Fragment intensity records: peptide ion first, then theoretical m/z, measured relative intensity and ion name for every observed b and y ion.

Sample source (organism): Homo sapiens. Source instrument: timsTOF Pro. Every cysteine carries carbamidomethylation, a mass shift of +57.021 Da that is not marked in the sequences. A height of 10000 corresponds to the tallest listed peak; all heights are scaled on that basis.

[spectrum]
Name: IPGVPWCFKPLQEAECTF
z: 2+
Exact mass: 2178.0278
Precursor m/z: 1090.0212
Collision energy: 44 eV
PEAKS
367.234	10000 b4
427.165	3721 y3
556.207	5737 y4
627.244	7363 y5
884.345	1628 y7
1085.560	4573 b9
1094.482	5039 y9
1222.577	4341 y10

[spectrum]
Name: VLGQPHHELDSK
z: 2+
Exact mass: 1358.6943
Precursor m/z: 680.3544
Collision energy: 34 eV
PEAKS
349.172	5273 y3
398.240	7983 b4
462.256	6436 y4
495.293	4187 b5
591.298	4497 y5
632.352	5117 b6
728.357	5117 y6
865.416	6201 y7
898.453	9614 b8
962.469	10000 y8
1011.537	8296 b9
1126.564	7598 b10
1147.549	3101 y10
1213.596	7207 b11

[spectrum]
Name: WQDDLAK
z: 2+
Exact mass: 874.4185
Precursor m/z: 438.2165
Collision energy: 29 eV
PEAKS
331.234	5000 y3
430.172	4106 b3
446.261	5894 y4
545.199	3870 b4
561.288	10000 y5
689.346	9761 y6

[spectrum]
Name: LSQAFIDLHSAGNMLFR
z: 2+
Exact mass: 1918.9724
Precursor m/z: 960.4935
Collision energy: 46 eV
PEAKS
400.219	2954 b4
435.271	6509 y3
660.372	6709 b6
737.376	7046 y6
775.398	10000 b7
808.413	3289 y7
888.483	4094 b8
895.445	8257 y8
1025.542	2551 b9
1032.504	5303 y9
1145.588	4697 y10
1240.632	3154 b12
1260.615	4160 y11
1354.675	3354 b13
1373.699	5571 y12

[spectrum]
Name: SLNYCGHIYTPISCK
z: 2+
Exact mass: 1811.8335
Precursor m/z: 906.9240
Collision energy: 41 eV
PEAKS
307.143	8267 y2
315.166	3555 b3
394.175	10000 y3
478.230	4297 b4
507.260	6196 y4
604.312	8760 y5
638.260	5786 b5
705.360	5371 y6
832.341	5952 b7
868.423	10000 y7
945.425	3472 b8
981.507	6035 y8
1108.488	9424 b9
1209.536	3472 b10
1335.618	3389 y11
1419.673	5620 b12

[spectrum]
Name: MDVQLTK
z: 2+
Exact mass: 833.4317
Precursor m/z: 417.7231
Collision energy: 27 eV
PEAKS
248.160	10000 y2
361.245	5186 y3
489.303	3408 y4
588.372	3186 y5
703.398	4963 y6

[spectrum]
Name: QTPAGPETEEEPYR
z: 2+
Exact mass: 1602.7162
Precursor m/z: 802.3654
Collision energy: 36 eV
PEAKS
455.225	10000 b5
564.278	6147 y4
822.363	5576 y6
923.411	4836 y7
1149.506	5083 y9
1169.496	2458 b11
1206.527	4263 y10
1277.564	6558 y11
1374.617	9180 y12